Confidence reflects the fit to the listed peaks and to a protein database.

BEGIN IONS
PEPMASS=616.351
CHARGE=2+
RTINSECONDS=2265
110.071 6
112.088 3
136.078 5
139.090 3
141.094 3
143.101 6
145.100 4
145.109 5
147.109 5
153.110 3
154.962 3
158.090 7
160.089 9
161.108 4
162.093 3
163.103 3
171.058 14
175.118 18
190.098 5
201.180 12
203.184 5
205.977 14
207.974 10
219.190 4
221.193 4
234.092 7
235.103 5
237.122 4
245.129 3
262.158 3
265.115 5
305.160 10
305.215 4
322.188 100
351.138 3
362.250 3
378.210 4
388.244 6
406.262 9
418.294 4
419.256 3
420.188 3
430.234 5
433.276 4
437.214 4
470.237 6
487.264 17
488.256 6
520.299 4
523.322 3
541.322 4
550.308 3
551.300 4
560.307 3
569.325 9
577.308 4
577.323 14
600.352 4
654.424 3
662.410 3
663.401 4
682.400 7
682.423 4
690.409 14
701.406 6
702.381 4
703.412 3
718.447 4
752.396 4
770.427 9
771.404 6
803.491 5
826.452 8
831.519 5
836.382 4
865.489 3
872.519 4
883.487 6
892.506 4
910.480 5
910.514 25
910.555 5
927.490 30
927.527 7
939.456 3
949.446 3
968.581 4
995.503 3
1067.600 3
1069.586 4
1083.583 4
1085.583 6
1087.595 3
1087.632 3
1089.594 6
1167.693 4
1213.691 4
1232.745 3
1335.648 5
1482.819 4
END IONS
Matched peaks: R-NH3 immonium = 112.088, Y immonium = 136.078, y1-NH3 = 158.090, y1 = 175.118, y2-NH3 = 305.160, whole tag = 305.215, y2 = 322.188, b1 = 406.262, y3-NH3 = 420.188, y3 = 437.214, a2 = 541.322, y4 = 550.308, b2 = 569.325, a3 = 654.424, b3 = 682.400, y6 = 826.452, b5-H2O = 892.506, b5 = 910.514
Hits:
#1 [+304.2054]-TYLLDFR, very strong
Modified residues: an iTRAQ 8-plex tag on the N-terminus
Molecular formula: C51[13C]7H90N13[15N]O15
Monoisotopic mass: 1230.6915 Da
Explained intensity: 34%
Bonds covered: 6 of 6
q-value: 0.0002
Taxon: Mus musculus
Neutral mass: 1230.687 Da

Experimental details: Sample origin: Mus musculus. Recorded for this sample: material: cultured fibroblast cells; time: 24 h treatment; medium: DMEM with 10% fetal bovine serum; mixed in run: normal NIH-3T3 and Ras-transformed NIH-3T3 cells treated with vehicle (DMSO), geldanamycin, PU-H71 or pochoxime A. Enzyme used for proteolysis: trypsin. MS used: TripleTOF 5600.